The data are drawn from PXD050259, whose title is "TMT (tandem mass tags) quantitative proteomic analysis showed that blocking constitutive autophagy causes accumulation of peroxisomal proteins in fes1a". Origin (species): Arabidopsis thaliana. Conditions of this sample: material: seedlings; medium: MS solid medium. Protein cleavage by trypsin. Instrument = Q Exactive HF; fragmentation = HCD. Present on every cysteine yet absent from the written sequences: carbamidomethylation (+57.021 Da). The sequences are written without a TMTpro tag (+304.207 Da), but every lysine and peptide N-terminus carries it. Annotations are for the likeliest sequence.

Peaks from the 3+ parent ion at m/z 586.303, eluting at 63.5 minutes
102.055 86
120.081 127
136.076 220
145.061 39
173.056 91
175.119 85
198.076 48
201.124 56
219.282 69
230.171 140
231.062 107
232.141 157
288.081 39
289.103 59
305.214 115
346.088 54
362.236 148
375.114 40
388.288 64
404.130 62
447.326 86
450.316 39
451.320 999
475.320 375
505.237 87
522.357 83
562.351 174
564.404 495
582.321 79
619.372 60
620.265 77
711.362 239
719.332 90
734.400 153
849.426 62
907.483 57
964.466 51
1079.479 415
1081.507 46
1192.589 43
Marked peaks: 102.055: immonium E, 136.076: immonium Y, 175.119: y_1, 232.141: y_2, 305.214: whole tag, 362.236: b_1, 505.237: y_5, 582.321: b_3, 620.265: y_6, 711.362: b_4, 719.332: y_7, 907.483: b_6-H2O
Best match: GGYEITIVDASN[Deamidated]GR, fairly high
Elemental formula: C69[13C]7H122N18[15N]2O27
Theoretical neutral mass: 1755.8964 Da
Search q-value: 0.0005
Neutral mass: 1755.887 Da